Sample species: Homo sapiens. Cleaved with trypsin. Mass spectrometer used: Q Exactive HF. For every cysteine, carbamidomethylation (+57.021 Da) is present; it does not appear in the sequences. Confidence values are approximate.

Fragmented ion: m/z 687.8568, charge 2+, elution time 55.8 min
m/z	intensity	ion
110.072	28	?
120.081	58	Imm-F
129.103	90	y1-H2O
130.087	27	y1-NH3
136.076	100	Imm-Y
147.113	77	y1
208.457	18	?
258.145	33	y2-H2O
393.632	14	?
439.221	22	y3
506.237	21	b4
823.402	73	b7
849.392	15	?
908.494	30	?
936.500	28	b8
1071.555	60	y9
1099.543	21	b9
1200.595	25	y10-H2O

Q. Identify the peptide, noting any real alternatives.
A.
* RFSDFLGLYEK: firm

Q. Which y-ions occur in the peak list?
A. y1, y3 and y9.